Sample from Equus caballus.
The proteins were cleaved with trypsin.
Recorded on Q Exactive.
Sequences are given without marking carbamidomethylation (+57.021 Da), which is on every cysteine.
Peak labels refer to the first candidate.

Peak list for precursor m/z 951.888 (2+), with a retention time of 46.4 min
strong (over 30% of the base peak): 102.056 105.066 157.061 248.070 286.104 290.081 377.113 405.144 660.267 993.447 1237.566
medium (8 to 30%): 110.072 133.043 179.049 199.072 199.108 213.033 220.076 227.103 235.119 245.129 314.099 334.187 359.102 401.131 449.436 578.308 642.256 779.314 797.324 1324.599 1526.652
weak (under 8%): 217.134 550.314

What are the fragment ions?
179.049 → y(1) +C
405.144 → y(3) +PE
660.267 → y(6) +PGT
797.324 → y(7) +H
993.447 → y(9) +PV
1237.566 → y(11) +PF
1324.599 → y(12) +S
1526.652 → y(14) +SD
248.070 → b(2) +SC
377.113 → b(3) +E
290.081 → y(2)-H2O
642.256 → y(6)-H2O
779.314 → y(7)-H2O
359.102 → b(3)-H2O
220.076 → a(2)
199.108 → internal TP
217.134 → internal PF-CO
227.103 → internal PE
235.119 → internal HP
245.129 → internal PF
334.187 → internal PVH
578.308 → internal PFPVH
102.056 → imm(E)
110.072 → imm(H)
133.043 → imm(C(cam))

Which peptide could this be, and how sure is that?
1) SCESDSPFPVHPGTPEC, probability 99%